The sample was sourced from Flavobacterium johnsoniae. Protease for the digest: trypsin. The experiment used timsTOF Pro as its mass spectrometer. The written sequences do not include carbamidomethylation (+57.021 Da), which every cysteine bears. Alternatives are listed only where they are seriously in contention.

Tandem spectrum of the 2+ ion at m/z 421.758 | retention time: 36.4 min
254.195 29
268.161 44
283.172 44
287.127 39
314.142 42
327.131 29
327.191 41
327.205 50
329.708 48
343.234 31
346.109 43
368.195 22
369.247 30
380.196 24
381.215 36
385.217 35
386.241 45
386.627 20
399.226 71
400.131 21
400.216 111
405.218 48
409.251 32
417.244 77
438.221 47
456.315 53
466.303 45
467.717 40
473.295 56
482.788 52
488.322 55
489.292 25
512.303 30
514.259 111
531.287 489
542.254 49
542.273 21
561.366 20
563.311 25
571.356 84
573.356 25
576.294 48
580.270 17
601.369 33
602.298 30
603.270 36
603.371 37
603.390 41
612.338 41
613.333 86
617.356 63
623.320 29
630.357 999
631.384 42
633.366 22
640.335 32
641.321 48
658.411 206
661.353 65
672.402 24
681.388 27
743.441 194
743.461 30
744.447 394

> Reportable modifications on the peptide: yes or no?
No modifications to list.

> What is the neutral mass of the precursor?
The value is 841.501 Da, the product of (m/z − 1.00728) and 2.

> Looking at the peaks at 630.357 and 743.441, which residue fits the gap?
The difference is 113.084, which corresponds to leucine or isoleucine (L/I), residue mass 113.084.

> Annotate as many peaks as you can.
y3 at 417.244, y4 at 531.287, y5 at 630.357, y6 at 743.441, y3-NH3 at 400.216, y4-NH3 at 514.259, y5-H2O at 612.338, y5-NH3 at 613.333, b4-NH3 at 409.251, int(LVN) at 327.205

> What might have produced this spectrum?
VLVNIER
Probability correct: 0.95

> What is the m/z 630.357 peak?
The ion y5 gives the peak at m/z 630.357; it corresponds to the last 5 residues (VNIER), charge 1+.

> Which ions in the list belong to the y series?
y3, y4, y5 and y6.